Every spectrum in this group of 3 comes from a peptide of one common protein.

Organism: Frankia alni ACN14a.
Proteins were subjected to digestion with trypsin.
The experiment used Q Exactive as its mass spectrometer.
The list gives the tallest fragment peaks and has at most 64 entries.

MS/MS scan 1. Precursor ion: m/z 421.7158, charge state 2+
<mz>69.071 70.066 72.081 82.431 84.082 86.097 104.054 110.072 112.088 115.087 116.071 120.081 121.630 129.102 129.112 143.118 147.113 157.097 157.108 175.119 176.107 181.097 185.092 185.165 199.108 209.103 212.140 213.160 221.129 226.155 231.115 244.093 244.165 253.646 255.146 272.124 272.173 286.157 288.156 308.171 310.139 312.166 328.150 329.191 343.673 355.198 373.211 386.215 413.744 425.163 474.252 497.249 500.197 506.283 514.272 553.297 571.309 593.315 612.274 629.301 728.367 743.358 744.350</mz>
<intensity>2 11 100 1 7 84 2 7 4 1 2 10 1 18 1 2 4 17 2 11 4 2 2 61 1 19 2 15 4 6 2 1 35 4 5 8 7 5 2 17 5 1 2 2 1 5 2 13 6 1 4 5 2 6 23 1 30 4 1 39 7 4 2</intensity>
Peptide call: VGDPTEPK
Match probability: 0.99
Assigned peaks:
- 70.066: imm. P
- 72.081: imm. V
- 84.082: imm. K-NH3
- 129.102: a2
- 147.113: y1
- 157.097: b2
- 226.155: y2-H2O
- 244.165: y2
- 272.124: b3
- 286.157: y5++
- 310.139: int. PTE-H2O
- 328.150: int. PTE
- 343.673: y6++
- 355.198: y3-H2O
- 373.211: y3
- 474.252: y4
- 553.297: y5-H2O
- 571.309: y5
- 743.358: y7
Further peaks fit a co-eluting peptide: IVDQGGPR, charge 2, m/z 421.23; its peaks: y1 175.119, b2 213.160, y2 272.173, y3 329.191, y4 386.215, y5 514.272, y6 629.301, y7 728.367

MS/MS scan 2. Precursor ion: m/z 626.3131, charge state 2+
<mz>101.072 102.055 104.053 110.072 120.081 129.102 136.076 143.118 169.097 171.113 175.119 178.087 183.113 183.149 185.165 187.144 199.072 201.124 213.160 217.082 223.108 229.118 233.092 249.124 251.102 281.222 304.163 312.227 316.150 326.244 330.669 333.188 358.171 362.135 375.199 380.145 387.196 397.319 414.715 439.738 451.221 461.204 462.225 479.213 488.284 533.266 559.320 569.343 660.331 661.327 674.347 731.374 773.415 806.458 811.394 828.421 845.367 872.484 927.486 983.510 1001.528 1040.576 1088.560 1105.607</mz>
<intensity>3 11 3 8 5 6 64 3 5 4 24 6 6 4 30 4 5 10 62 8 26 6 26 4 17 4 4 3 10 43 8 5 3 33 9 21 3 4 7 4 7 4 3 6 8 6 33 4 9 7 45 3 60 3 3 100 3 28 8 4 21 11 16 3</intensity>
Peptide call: YSEVVDALAER
Match probability: 0.99
Assigned peaks:
- 102.055: imm. E
- 136.076: imm. Y
- 175.119: y1
- 199.072: int. SE-H2O
- 201.124: int. EV-CO
- 217.082: int. SE
- 223.108: a2
- 229.118: int. EV
- 233.092: b2-H2O
- 251.102: b2
- 304.163: y2
- 316.150: int. SEV
- 358.171: y3-NH3
- 362.135: b3-H2O
- 375.199: y3
- 380.145: b3
- 451.221: a4
- 461.204: b4-H2O
- 479.213: b4
- 488.284: y4
- 559.320: y5
- 674.347: y6
- 773.415: y7
- 872.484: y8
- 983.510: y9-H2O
- 1001.528: y9
- 1088.560: y10
Further peaks fit a co-eluting peptide: IVLVPAPTETGR, charge 2, m/z 626.87; its peaks: b2 213.160, b3 326.244, y3 333.188, y6 660.331, y7 731.374, y8 828.421, y9 927.486, y10 1040.576

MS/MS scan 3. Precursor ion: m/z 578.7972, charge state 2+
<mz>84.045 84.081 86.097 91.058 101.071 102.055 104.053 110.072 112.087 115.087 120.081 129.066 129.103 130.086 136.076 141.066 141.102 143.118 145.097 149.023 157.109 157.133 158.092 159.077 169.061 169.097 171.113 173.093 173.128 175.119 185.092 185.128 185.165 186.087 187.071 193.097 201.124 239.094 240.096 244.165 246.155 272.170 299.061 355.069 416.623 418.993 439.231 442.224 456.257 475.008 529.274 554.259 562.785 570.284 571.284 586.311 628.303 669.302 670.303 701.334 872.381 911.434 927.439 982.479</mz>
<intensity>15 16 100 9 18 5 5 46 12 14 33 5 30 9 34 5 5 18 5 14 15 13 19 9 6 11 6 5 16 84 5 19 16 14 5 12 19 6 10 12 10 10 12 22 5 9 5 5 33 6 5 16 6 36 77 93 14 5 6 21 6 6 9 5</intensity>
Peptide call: RALDDGPWAR
Match probability: 0.99
Assigned peaks:
- 86.097: imm. L/I
- 112.087: imm. R-NH3
- 157.109: y1-H2O
- 157.133: int. AL-CO
- 158.092: y1-NH3
- 175.119: y1
- 185.128: int. AL
- 246.155: y2
- 439.231: b4-NH3
- 456.257: b4
- 554.259: b5-NH3
- 570.284: prec-NH3++
- 571.284: b5
- 586.311: y5
- 628.303: b6
- 701.334: y6
- 911.434: b8
- 982.479: b9

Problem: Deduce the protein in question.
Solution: Aldehyde dehydrogenase (FRAAL5273, Q0RF45).

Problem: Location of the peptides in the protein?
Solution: RALDDGPWAR (73-82), YSEVVDALAER (318-328), VGDPTEPK (334-341).

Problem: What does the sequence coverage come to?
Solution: 6% coverage, from 29 of 502 residues.